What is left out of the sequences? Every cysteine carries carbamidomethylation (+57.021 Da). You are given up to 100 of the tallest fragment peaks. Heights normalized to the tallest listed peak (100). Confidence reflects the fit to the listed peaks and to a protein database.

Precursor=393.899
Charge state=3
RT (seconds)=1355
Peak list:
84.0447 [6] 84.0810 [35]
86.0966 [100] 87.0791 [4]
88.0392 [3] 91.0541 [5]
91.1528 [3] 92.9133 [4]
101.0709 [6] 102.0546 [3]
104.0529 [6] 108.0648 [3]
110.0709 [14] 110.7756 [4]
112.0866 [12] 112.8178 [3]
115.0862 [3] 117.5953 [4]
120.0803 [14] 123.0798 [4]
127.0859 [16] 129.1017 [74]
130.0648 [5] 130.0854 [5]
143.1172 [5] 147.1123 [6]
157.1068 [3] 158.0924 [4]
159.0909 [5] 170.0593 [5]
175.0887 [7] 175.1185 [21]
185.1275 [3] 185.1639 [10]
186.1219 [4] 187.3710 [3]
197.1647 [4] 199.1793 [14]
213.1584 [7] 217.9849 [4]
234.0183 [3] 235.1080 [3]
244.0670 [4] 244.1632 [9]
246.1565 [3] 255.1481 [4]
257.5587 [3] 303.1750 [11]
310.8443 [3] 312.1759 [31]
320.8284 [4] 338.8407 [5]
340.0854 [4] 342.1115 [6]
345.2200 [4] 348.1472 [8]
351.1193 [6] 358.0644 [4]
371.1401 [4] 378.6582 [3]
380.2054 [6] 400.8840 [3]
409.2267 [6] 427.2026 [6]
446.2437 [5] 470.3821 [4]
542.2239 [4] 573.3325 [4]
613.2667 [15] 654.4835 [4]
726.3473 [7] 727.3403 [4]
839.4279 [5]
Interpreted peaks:
175.12 → y1 +R
312.18 → y2 +H
427.20 → y3 +D
542.22 → y4 +D
613.27 → y5 +A
726.35 → y6 +I
839.43 → y7 +L
157.11 → y1-H2O
158.09 → y1-NH3
84.08 → K-NH3 immonium
86.10 → L/I immonium
88.04 → D immonium
110.07 → H immonium
112.09 → R-NH3 immonium
Assignment: IKVLIADDHR (0.95)
Chemical formula: C52H90N16O15 | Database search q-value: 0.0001 | Protein's organism: Nitrospira moscoviensis | Neutral mass: 1178.675 Da | Residues the ladder does not order: I1-V3

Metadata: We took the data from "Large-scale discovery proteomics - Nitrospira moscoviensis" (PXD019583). The sample material stems from Nitrospira moscoviensis. Experimental condition: run type: fraction series; strain: M-1; genome: NZ_CP011801.1; material: cells; medium: NOB mineral salts medium with nitrite; setting: membrane bioreactor, steady state; extract: soluble protein fraction, high pH reversed-phase fractionated; fraction: high pH fraction 4. Digestion enzyme: trypsin. Tandem mass spectra were obtained on Q Exactive.